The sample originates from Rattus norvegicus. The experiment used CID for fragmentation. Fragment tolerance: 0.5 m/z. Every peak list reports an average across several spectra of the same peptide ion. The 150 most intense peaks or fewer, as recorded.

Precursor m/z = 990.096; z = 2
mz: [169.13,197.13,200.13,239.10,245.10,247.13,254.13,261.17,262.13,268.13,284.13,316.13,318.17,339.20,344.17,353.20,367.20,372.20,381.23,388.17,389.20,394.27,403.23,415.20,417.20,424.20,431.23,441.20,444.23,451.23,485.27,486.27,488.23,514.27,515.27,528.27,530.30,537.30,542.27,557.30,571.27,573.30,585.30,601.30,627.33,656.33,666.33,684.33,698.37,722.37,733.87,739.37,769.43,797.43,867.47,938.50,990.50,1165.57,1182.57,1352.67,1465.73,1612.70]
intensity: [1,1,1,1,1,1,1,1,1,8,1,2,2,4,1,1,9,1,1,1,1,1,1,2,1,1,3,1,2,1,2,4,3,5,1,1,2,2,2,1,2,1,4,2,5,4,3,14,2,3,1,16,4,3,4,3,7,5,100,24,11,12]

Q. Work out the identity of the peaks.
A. y7 739.37; y8 +K 867.47; y9 +A 938.50; y11 +PF 1182.57; y13 +GI 1352.67; y14 +L 1465.73; y15 +F 1612.70; b3 +PVA 268.13; b4 +V 367.20; b5 +F 514.27; b6 +L 627.33; b7 +G 684.33; b8 +I 797.43; y7-NH3 722.37; y11-NH3 1165.57; b7-H2O 666.33; a4 339.20; a5 486.27; a7 656.33; a8 769.43; b5 isotope 515.27

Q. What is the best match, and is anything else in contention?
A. PVAVFLGIPFAKPPLGSLR
Estimated probability: 99%
Other contenders: none in contention

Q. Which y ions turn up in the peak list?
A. y7, y8, y9, y11, y13, y14 and y15.

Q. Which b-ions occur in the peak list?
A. b3, b4, b5, b6, b7 and b8.